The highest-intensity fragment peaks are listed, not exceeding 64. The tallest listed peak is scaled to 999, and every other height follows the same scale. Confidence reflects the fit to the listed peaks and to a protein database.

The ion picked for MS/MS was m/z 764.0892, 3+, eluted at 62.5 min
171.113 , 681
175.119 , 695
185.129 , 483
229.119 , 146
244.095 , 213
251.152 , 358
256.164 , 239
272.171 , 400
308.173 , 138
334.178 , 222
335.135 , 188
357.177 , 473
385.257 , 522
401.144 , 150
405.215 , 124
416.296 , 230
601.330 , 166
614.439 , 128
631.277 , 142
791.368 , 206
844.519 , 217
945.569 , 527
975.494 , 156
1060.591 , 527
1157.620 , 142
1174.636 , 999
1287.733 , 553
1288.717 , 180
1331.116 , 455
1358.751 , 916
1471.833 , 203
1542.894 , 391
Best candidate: VAESGYIVIALNDTTEVVIKR (0.90)
Calculated monoisotopic mass: 2289.2580 Da; Precursor error: -5.3 ppm; Intensity explained: 56%; Precursor neutral mass: 2289.246 Da; Residues whose order the peaks leave open: V1-A2, E3-V8, T15-E16, I19-K20
Ions assigned:
171.113 , 681 "b2"
175.119 , 695 "y1"
185.129 , 483 "int IA"
229.119 , 146 "?"
244.095 , 213 "?"
251.152 , 358 "?"
256.164 , 239 "?"
272.171 , 400 "?"
308.173 , 138 "?"
334.178 , 222 "?"
335.135 , 188 "?"
357.177 , 473 "?"
385.257 , 522 "?"
401.144 , 150 "?"
405.215 , 124 "?"
416.296 , 230 "y3"
601.330 , 166 "?"
614.439 , 128 "y5"
631.277 , 142 "?"
791.368 , 206 "?"
844.519 , 217 "y7"
945.569 , 527 "y8"
975.494 , 156 "?"
1060.591 , 527 "y9"
1157.620 , 142 "y10-NH3"
1174.636 , 999 "y10"
1287.733 , 553 "y11"
1288.717 , 180 "?"
1331.116 , 455 "?"
1358.751 , 916 "y12"
1471.833 , 203 "y13"
1542.894 , 391 "?"

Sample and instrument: Enzymatic digestion was performed using trypsin. Peptide fragmentation: HCD.